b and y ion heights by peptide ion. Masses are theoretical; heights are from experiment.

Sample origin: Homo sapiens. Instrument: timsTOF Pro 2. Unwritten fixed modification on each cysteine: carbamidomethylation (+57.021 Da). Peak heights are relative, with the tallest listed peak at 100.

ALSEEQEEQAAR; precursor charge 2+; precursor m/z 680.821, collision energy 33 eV
1. {1176.513, 100} <y10>
2. {703.337, 98} <y6>
3. {1089.481, 95} <y9>
4. {445.252, 81} <y4>
5. {658.304, 79} <b6>
6. {530.246, 65} <b5>
7. {246.156, 54} <y2>
8. {831.396, 54} <y7>
9. {1186.522, 49} <b11>
10. {916.389, 47} <b8>
11. {317.193, 46} <y3>
12. {960.438, 44} <y8>
13. {401.203, 41} <b4>
14. {787.347, 39} <b7>
15. {574.294, 28} <y5>
16. {1044.448, 9} <b9>

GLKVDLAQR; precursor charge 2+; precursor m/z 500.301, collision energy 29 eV
1. {701.394, 100} <y6>
2. {602.326, 68} <y5>
3. {398.276, 18} <b4>
4. {487.299, 18} <y4>
5. {829.489, 14} <y7>
6. {626.387, 9} <b6>
7. {299.208, 6} <b3>
8. {374.215, 5} <y3>
9. {513.303, 5} <b5>
10. {303.178, 3} <y2>
11. {697.424, 2} <b7>
12. {825.483, 2} <b8>

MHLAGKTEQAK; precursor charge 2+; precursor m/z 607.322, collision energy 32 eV
1. {269.107, 100} <b2>
2. {832.452, 89} <y8>
3. {945.536, 77} <y9>
4. {761.415, 68} <y7>
5. {382.191, 60} <b3>
6. {576.299, 46} <y5>
7. {475.251, 41} <y4>
8. {638.344, 38} <b6>
9. {996.493, 38} <b9>
10. {1067.530, 37} <b10>
11. {868.435, 30} <b8>
12. {453.228, 30} <b4>
13. {346.208, 23} <y3>
14. {739.392, 15} <b7>
15. {704.394, 12} <y6>
16. {1082.595, 6} <y10>

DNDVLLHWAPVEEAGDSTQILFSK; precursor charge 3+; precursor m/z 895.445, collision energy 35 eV
1. {795.383, 100} <b14++>
2. {381.213, 91} <y3>
3. {519.777, 75} <y9++>
4. {1095.568, 72} <y10>
5. {881.408, 67} <b16++>
6. {735.440, 65} <y6>
7. {846.428, 61} <y16++>
8. {1039.477, 59} <b19++>
9. {670.341, 54} <b6>
10. {810.909, 54} <y15++>
11. {759.865, 52} <b13++>
12. {581.288, 49} <b10++>
13. {923.520, 46} <y8>
14. {607.381, 45} <y5>
15. {823.894, 45} <b15++>
16. {807.400, 43} <b7>
17. {836.488, 43} <y7>
18. {1518.722, 43} <b13>
19. {975.447, 43} <b18++>
20. {1064.516, 43} <b9>
21. {1295.648, 41} <y12>
22. {1007.997, 39} <y18++>
23. {695.344, 37} <b12++>
24. {1166.605, 37} <y11>
25. {444.173, 35} <b4>
26. {1096.019, 34} <b20++>
27. {234.145, 33} <y2>
28. {532.762, 32} <b9++>
29. {648.328, 29} <y12++>
30. {1152.561, 22} <b21++>
31. {494.297, 20} <y4>
32. {1038.547, 20} <y9>
33. {1064.539, 18} <y19++>
34. {1121.081, 17} <y20++>
35. {630.822, 9} <b11++>
36. {924.924, 9} <b17++>
37. {1260.637, 9} <b11>

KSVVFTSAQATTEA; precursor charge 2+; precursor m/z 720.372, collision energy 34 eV
1. {749.419, 100} <b7>
2. {662.387, 84} <b6>
3. {948.515, 80} <b9>
4. {1221.647, 57} <b12>
5. {320.145, 52} <y3>
6. {414.271, 49} <b4>
7. {1120.600, 36} <b11>
8. {1019.552, 33} <b10>

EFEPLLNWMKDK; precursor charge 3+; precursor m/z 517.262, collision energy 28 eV
1. {572.813, 100} <y9++>
2. {616.298, 56} <b5>
3. {821.397, 51} <y6>
4. {934.482, 50} <y7>
5. {524.286, 47} <y8++>
6. {503.214, 46} <b4>
7. {262.140, 40} <y2>
8. {637.334, 39} <y10++>
9. {521.275, 36} <y4>
10. {707.354, 36} <y5>
11. {406.161, 29} <b3>
12. {390.235, 27} <y3>
13. {644.823, 27} <b10++>
14. {277.118, 22} <b2>
15. {729.382, 22} <b6>
16. {1047.566, 12} <y8>

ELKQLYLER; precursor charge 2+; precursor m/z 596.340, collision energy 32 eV
1. {821.452, 100} <y6>
2. {580.309, 63} <y4>
3. {693.393, 49} <y5>
4. {371.229, 25} <b3>
5. {949.547, 20} <y7>
6. {417.246, 19} <y3>
7. {304.162, 17} <y2>
8. {612.372, 15} <b5>
9. {775.435, 9} <b6>
10. {888.519, 9} <b7>
11. {1017.562, 9} <b8>
12. {499.287, 3} <b4>

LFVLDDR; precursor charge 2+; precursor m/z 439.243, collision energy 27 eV
1. {617.325, 100} <y5>
2. {518.257, 49} <y4>
3. {764.394, 49} <y6>
4. {405.173, 14} <y3>
5. {290.146, 12} <y2>
6. {261.160, 6} <b2>
7. {473.312, 6} <b4>
8. {360.228, 3} <b3>
9. {588.339, 1} <b5>

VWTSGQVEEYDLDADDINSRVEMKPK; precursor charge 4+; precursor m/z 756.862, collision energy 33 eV
1. {809.399, 100} <y14++>
2. {751.885, 92} <y13++>
3. {923.454, 58} <y16++>
4. {1016.468, 52} <b9>
5. {758.383, 36} <b7>
6. {1004.986, 33} <y17++>
7. {1069.507, 30} <y18++>
8. {544.798, 23} <y9++>
9. {716.367, 21} <y12++>
10. {887.426, 21} <b8>
11. {659.315, 21} <b6>
12. {286.155, 20} <b2>
13. {658.853, 19} <y11++>
14. {865.941, 18} <y15++>
15. {601.340, 13} <y10++>
16. {244.166, 12} <y2>
17. {1179.532, 12} <b10>
18. {531.256, 10} <b5>
19. {1134.028, 10} <y19++>
20. {387.203, 9} <b3>
21. {1294.559, 9} <b11>
22. {1407.643, 8} <b12>
23. {474.235, 8} <b4>
24. {974.545, 7} <y8>
25. {1201.672, 7} <y10>
26. {372.261, 7} <y3>
27. {503.301, 7} <y4>
28. {1088.588, 6} <y9>
29. {887.513, 6} <y7>
30. {632.344, 3} <y5>
31. {1183.563, 3} <y20++>

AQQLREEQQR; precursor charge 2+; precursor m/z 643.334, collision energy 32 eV
1. {560.279, 100} <y4>
2. {689.321, 100} <y5>
3. {726.389, 68} <b6>
4. {983.490, 55} <b8>
5. {597.347, 23} <b5>

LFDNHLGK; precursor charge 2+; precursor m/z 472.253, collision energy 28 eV
1. {683.347, 100} <y6>
2. {830.416, 69} <y7>
3. {204.134, 36} <y2>
4. {627.289, 35} <b5>
5. {317.218, 34} <y3>
6. {568.320, 29} <y5>
7. {454.277, 25} <y4>
8. {740.373, 17} <b6>
9. {490.230, 16} <b4>
10. {376.187, 16} <b3>

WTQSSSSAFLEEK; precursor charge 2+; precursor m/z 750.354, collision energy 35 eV
1. {288.134, 100} <b2>
2. {416.193, 95} <b3>
3. {997.484, 63} <y9>
4. {405.198, 58} <y3>
5. {1353.596, 48} <b12>
6. {518.282, 46} <y4>
7. {1212.574, 42} <y11>
8. {1084.516, 41} <y10>
9. {736.388, 38} <y6>
10. {823.420, 25} <y7>
11. {910.452, 21} <y8>